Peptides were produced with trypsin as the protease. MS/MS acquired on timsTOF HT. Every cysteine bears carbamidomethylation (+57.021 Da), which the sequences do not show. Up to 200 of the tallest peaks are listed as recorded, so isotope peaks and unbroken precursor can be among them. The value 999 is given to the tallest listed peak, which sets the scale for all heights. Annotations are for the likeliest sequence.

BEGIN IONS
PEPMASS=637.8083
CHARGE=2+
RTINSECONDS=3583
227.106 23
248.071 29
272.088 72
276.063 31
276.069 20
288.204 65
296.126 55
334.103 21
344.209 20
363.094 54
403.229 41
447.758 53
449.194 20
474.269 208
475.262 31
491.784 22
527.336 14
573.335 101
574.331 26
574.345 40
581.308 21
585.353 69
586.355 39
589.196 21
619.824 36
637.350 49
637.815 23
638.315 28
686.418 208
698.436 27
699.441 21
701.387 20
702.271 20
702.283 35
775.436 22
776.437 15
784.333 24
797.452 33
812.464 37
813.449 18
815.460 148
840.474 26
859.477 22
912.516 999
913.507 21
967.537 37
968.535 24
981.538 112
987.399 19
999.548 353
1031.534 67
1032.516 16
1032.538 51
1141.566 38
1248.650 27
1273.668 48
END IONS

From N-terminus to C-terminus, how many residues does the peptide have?
Its length is 11 residues.

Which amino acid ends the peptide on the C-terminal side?
R = arginine.

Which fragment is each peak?
248.07,a2
276.06,b2
288.20,y2
363.09,b3
403.23,y3
447.76,y8-H2O++
474.27,y4
573.34,y5
589.20,b5
686.42,y6
702.27,b6
797.45,y7-H2O
815.46,y7
912.52,y8
981.54,y9-H2O
987.40,b9
999.55,y9
1141.57,y10-H2O

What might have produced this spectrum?
* DCSPELVADLR: very high

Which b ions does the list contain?
b2, b3, b5, b6 and b9.

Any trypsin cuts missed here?
No missed cleavages.